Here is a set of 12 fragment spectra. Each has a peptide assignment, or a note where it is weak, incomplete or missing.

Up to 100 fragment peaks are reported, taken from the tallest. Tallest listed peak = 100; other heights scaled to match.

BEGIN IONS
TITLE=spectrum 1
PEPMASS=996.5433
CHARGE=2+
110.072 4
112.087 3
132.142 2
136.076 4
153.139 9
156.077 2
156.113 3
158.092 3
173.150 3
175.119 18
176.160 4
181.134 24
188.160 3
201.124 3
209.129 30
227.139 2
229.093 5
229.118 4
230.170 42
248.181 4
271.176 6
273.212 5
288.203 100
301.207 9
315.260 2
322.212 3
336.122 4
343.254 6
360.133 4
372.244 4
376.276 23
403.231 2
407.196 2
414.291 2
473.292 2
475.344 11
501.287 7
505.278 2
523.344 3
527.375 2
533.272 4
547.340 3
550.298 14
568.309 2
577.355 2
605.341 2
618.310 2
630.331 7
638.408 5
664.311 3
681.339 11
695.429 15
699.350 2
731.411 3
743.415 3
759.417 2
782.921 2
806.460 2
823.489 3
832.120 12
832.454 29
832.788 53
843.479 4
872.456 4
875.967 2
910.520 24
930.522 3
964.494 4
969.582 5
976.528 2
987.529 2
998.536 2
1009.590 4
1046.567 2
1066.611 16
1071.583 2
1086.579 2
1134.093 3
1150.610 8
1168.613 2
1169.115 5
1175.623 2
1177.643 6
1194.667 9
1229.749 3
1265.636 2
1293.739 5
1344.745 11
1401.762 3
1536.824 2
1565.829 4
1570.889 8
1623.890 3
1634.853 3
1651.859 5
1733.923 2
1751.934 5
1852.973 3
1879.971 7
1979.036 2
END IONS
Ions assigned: nothing assigned
Possible identities: no reliable match

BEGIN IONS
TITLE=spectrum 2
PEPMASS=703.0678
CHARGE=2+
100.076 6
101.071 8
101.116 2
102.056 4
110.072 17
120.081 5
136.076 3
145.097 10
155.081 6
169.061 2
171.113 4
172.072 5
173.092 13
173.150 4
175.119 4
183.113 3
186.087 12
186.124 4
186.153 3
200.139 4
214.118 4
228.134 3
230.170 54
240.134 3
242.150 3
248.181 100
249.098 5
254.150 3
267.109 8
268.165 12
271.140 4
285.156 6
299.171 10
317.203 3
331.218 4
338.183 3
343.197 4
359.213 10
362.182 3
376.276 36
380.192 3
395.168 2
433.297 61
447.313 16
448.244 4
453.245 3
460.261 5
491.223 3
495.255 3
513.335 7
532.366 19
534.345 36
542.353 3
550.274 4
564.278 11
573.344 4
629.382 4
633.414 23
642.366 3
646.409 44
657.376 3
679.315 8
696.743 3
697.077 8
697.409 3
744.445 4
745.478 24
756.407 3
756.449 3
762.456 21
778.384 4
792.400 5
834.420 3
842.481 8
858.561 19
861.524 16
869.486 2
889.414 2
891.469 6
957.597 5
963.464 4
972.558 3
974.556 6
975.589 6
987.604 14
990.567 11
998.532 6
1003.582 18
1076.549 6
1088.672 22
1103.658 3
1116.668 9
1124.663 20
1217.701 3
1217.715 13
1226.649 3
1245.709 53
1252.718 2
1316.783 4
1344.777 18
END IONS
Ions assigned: nothing assigned
Possible identities: no reliable match

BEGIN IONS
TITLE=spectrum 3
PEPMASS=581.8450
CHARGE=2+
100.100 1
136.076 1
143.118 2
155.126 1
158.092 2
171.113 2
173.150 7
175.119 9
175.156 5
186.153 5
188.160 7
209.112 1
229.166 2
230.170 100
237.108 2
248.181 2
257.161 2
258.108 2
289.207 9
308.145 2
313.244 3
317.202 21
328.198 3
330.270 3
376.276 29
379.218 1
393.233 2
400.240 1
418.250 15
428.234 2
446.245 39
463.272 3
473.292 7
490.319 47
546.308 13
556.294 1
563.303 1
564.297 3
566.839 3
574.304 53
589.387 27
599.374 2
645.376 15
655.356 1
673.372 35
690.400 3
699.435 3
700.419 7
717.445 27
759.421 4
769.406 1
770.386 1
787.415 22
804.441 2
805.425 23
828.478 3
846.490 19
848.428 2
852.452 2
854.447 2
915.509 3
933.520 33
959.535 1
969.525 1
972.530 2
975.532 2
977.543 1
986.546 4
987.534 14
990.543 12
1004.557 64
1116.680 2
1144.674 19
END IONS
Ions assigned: nothing assigned
Possible identities: no peptide assigned

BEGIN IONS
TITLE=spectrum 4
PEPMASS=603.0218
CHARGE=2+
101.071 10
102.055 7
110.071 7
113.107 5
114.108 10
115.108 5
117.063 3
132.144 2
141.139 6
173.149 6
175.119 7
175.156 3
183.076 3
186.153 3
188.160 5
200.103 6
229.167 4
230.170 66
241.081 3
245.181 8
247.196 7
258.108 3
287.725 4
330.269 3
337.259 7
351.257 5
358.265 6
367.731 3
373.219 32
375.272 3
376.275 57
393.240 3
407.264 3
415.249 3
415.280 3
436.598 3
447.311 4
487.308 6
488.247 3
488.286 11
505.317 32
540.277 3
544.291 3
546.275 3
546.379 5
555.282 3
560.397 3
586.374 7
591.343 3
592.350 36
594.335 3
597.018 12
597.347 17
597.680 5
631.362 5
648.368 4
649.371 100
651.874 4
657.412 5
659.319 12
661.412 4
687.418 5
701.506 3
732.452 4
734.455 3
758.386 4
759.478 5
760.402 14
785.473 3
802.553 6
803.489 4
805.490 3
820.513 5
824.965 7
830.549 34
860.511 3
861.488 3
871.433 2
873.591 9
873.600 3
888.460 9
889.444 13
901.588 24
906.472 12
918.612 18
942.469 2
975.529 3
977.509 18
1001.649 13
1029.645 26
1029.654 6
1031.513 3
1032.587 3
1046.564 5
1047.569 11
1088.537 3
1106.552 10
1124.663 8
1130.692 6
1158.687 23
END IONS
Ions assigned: nothing assigned
Possible identities: none found

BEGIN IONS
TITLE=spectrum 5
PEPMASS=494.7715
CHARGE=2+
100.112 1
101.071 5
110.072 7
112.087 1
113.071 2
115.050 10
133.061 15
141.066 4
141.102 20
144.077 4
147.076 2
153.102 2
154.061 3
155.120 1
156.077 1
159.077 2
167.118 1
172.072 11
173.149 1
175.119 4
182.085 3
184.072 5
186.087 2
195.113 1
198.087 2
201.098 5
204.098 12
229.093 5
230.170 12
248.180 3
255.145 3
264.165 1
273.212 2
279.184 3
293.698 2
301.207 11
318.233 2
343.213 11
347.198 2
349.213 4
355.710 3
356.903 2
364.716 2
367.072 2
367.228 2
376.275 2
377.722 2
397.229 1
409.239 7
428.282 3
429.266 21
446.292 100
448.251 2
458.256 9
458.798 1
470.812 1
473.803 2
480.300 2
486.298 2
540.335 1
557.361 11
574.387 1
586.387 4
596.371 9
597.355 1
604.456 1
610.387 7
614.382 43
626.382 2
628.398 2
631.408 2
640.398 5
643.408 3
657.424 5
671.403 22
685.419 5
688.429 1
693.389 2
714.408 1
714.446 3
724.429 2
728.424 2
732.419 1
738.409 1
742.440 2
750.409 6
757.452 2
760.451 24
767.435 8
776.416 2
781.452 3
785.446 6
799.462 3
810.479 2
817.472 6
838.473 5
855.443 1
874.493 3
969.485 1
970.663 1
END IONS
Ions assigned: nothing assigned
Possible identities: unknown

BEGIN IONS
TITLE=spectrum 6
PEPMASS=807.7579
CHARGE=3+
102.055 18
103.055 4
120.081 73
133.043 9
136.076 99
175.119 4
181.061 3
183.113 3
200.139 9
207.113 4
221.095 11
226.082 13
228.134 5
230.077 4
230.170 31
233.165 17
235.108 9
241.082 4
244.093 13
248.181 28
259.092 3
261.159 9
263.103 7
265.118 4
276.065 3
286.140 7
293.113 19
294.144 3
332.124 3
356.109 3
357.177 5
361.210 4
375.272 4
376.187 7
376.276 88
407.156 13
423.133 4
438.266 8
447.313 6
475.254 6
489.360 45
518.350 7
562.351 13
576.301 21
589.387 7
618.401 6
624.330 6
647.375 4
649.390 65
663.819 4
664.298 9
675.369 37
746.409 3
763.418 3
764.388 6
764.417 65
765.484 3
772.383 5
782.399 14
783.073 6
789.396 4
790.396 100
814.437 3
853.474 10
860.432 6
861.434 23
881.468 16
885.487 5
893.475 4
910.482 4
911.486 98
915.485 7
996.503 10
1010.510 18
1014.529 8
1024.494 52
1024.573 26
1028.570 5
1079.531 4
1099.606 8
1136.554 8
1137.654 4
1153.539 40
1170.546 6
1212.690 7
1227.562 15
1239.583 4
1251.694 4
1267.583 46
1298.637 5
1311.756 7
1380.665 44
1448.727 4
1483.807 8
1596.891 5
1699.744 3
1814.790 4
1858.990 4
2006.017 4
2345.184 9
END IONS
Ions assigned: nothing assigned
Possible identities: unassigned

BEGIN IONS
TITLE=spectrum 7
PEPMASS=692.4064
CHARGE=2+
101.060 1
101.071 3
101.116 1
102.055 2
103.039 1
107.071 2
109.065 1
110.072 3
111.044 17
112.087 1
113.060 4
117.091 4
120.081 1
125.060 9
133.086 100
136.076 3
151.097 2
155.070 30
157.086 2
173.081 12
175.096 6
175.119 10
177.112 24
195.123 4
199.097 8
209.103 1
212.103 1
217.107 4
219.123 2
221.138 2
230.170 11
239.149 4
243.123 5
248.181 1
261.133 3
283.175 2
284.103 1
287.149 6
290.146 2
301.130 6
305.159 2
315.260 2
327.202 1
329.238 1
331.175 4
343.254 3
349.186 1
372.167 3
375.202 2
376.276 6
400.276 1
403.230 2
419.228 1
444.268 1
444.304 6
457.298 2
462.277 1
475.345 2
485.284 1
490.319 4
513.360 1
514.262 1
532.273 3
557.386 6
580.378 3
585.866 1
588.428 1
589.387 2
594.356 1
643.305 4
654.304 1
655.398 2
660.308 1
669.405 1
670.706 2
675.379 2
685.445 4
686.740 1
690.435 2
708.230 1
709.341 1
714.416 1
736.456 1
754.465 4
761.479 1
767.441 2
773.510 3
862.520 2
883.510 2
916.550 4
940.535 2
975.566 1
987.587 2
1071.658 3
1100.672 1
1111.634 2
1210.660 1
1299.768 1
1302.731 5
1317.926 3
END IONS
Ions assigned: nothing assigned
Possible identities: no peptide assigned

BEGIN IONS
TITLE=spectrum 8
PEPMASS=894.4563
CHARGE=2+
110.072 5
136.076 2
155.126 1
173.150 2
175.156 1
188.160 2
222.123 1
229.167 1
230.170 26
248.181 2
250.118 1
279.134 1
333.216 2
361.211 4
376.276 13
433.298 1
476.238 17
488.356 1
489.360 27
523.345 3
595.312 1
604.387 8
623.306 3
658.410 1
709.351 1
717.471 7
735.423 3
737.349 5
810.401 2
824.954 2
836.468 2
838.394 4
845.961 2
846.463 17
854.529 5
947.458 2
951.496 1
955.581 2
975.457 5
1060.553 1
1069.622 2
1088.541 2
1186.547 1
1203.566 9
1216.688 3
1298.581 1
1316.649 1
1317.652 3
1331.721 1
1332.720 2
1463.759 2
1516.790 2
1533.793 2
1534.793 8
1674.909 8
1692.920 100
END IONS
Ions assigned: nothing assigned
Possible identities: not identified

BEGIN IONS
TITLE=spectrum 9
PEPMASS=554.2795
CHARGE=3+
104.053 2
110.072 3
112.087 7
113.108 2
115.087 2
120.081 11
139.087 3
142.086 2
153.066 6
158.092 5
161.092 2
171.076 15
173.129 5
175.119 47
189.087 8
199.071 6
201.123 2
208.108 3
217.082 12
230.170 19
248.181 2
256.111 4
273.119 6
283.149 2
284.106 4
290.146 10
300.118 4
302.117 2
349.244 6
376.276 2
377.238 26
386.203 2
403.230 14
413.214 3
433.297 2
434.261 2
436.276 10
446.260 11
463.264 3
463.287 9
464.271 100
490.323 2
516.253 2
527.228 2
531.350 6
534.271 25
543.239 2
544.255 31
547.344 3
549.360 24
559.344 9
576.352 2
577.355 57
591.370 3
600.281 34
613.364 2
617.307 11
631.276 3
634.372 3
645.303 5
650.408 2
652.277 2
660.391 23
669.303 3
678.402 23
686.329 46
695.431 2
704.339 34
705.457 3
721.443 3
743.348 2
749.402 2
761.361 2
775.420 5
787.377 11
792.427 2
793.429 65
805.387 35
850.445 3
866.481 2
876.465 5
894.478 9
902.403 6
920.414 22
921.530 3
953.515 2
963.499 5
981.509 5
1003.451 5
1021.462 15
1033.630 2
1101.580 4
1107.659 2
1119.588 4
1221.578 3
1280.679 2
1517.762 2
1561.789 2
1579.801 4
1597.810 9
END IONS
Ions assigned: nothing assigned
Possible identities: unassigned

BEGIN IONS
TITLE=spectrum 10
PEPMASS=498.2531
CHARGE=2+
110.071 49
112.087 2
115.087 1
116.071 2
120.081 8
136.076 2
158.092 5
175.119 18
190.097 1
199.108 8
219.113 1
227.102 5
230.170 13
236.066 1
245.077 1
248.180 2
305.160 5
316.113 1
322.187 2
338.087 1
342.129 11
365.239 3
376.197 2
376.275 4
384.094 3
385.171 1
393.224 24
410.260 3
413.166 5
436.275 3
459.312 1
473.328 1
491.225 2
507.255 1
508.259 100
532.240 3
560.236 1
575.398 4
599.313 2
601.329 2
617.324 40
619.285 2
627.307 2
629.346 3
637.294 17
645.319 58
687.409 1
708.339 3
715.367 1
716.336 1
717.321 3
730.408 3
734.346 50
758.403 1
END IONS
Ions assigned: y(1) 175.119 | y(4) 376.197 | y(7) 637.294 | b(6) 734.346 | y(1)-NH3 158.092 | y(6)-H2O 532.240 | y(7)-H2O 619.285 | b(6)-H2O 716.336 | Imm-R-NH3 112.087 | tag ion 230.170
Possible identities:
* [TMT6plex]-ESSSGGSR (prob. 35%)

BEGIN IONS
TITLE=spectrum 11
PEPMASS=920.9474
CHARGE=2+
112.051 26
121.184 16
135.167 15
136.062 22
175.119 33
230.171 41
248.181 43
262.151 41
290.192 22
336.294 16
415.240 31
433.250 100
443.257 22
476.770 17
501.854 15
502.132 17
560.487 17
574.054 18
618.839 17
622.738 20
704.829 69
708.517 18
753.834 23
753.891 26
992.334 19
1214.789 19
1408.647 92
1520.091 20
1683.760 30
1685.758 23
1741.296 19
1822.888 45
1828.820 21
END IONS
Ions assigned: nothing assigned
Possible identities: no confident match

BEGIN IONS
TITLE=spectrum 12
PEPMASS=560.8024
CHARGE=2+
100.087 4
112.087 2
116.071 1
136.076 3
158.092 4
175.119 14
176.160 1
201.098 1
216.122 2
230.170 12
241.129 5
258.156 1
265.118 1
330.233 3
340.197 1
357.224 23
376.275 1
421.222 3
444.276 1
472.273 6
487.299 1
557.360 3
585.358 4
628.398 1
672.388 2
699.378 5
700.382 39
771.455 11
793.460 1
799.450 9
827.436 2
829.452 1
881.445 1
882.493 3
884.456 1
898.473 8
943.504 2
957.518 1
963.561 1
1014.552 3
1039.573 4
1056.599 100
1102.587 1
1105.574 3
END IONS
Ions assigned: y(1) 175.119 | y(3) 421.222 | b(2) 472.273 | b(3) 585.358 | b(4) 700.382 | b(5) 799.450 | y(1)-NH3 158.092 | y(2)-CH4SO 258.156 | y(3)-CH4SO 357.224 | y(6)-CH4SO 699.378 | b(6)-CH4SO 882.493 | a(1) 330.233 | a(2) 444.276 | a(3) 557.360 | a(4) 672.388 | a(5) 771.455 | Imm-R-NH3 112.087 | tag ion 230.170
Possible identities:
* [TMT6plex]-QNLDVM[Oxidation]R (prob. 60%)

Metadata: The sample derives from Staphylococcus aureus. Proteolytic enzyme: trypsin. Acquisition was done on Q Exactive.